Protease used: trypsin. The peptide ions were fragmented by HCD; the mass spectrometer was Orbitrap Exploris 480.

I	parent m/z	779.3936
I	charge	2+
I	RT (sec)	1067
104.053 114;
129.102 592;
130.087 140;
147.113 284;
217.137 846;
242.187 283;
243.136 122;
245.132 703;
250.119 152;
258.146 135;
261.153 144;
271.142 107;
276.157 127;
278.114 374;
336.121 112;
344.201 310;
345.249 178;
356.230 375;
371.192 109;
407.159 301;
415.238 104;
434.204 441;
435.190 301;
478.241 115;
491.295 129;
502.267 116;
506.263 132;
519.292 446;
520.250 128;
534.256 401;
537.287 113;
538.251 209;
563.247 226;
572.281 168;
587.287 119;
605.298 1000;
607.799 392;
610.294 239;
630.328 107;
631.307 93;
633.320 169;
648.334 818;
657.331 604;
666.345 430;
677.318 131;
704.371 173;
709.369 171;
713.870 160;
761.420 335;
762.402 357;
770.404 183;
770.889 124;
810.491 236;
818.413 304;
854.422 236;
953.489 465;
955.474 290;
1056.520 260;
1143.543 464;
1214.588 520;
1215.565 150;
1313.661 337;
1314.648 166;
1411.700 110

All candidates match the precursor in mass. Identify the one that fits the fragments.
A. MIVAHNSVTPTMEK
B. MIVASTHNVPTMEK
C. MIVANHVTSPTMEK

B fits best.

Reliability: 99%
Identified fragments: 104.053: imm(M), 129.102: y1-H2O, 130.087: y1-NH3, 147.113: y1, 217.137: a2, 245.132: b2, 258.146: y2-H2O, 276.157: y2, 344.201: b3, 415.238: b4, 478.241: y8 2+, 502.267: b5, 520.250: y9-NH3 2+, 572.281: y10 2+, 587.287: y5-H2O, 605.298: y5, 607.799: y11 2+, 648.334: y12-H2O 2+, 657.331: y12 2+, 704.371: y6, 713.870: y13 2+, 770.889: p-NH3 2+, 818.413: y7, 854.422: b8, 953.489: b9, 955.474: y8, 1056.520: y9, 1143.543: y10, 1214.588: y11, 1313.661: y12